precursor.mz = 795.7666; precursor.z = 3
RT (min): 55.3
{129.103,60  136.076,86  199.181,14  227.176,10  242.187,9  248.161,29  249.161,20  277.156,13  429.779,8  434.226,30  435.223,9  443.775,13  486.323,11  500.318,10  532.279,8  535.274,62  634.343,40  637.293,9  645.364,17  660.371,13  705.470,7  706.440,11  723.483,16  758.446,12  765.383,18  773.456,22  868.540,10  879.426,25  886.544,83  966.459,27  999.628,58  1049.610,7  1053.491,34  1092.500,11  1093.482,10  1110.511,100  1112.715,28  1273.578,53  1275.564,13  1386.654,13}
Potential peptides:
#1 LLKPLGTYILYGSSNMVTGETK [99%]
PTMs: none; Precursor error: +5.0 ppm; Matched intensity: 91%; Protein: Synaptic vesicle membrane protein VAT-1 homolog-like (VAT1L, Q9HCJ6); Taxon: Homo sapiens; Precursor neutral mass: 2384.278 Da; Order not shown by the fragments: K3-T7, G19-E20, T21-K22
Explained peaks:
y1-H2O 129.103
imm(Y) 136.076
a2 199.181
b2 227.176
int(LK) 242.187
y2 248.161
int(YI-CO) 249.161
int(YI) 277.156
y4 434.226
int(LGTY) 435.223
b8++ 443.775
b9++ 500.318
int(PLGTY) 532.279
y5 535.274
y6 634.343
y12++ 637.293
int(PLGTYI) 645.364
b7-H2O 705.470
b7 723.483
y7 765.383
b8-H2O 868.540
y8 879.426
b8 886.544
y9 966.459
b9 999.628
y10 1053.491
y11-H2O 1092.500
y11-NH3 1093.482
y11 1110.511
b10 1112.715
y12 1273.578
y13 1386.654

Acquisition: The analysed material came from Homo sapiens. Fragmentation by HCD.